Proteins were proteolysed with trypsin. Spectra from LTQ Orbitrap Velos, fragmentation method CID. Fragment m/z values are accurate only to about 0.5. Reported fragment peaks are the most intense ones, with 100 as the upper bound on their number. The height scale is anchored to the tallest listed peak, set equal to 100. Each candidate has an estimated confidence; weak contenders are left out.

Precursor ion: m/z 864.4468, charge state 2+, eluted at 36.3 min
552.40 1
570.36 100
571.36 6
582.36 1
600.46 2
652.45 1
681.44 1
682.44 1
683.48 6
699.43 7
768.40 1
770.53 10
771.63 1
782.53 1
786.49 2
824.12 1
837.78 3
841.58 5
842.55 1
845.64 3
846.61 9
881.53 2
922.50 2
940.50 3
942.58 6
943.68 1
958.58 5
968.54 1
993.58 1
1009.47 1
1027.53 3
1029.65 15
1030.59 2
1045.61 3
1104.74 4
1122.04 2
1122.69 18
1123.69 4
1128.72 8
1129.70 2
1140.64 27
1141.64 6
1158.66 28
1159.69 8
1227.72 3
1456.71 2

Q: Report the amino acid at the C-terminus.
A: Arginine, written R.

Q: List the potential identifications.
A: LSDGQVVSTASIPSNPR
Match confidence: 0.99

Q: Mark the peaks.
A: 570.36 [y5] | 571.36 [y5 isotope] | 681.44 [b7-H2O] | 682.44 [b7-NH3] | 683.48 [y6] | 699.43 [b7] | 770.53 [y7] | 771.63 [y7 isotope] | 786.49 [b8] | 841.58 [y8] | 842.55 [y8 isotope] | 940.50 [b10-H2O] | 942.58 [y9] | 943.68 [y9 isotope] | 958.58 [b10] | 1027.53 [b11-H2O] | 1029.65 [y10] | 1030.59 [y10 isotope] | 1045.61 [b11] | 1128.72 [y11] | 1129.70 [y11 isotope] | 1140.64 [b12-H2O] | 1158.66 [b12] | 1159.69 [b12 isotope]

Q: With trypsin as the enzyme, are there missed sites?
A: Zero missed sites.

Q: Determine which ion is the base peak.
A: m/z 570.36: y5, the last 5 residues (PSNPR), charge 1+.